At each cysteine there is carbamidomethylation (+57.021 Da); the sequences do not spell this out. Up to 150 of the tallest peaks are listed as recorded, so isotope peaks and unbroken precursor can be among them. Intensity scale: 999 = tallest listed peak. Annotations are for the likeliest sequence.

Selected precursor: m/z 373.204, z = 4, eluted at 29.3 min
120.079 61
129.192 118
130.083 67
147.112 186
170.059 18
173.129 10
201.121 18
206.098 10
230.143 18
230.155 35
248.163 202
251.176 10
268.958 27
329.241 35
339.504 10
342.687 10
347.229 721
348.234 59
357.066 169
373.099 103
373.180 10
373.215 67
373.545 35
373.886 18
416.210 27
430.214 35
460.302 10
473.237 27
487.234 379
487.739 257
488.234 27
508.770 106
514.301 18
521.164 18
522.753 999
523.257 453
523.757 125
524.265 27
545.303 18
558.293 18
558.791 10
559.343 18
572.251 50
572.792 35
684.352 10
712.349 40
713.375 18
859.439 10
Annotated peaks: y1 = 147.112, y2 = 248.163, y3 = 347.229, b6 = 712.349, b7 2+ = 430.214, b8 2+ = 487.234, b9 2+ = 522.753, y1-NH3 = 130.083, a6 = 684.352, int(VT-CO) = 173.129, int(VT) = 201.121, immonium F = 120.079, y3 isotope = 348.234, b8 2+ isotope = 487.739, b8 2+ 2nd isotope = 488.234, b9 2+ isotope = 523.257, b9 2+ 2nd isotope = 523.757, b9 2+ 3rd isotope = 524.265
Candidates, best first:
1. GVDRFHFNAVVTK | 99%
Monoisotopic mass: 1488.7837 Da | Backbone bonds with an ion: 7 of 12 | Measured neutral mass: 1488.787 Da

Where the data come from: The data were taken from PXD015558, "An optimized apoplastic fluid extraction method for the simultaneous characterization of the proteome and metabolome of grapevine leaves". The sample was prepared from Vitis vinifera. Recorded for this sample: material: leaf apoplastic fluid; extract: apoplastic proteins, methanol/ammonium acetate precipitated, in-gel trypsin digest. Digest: trypsin. These spectra were measured on TripleTOF 6600.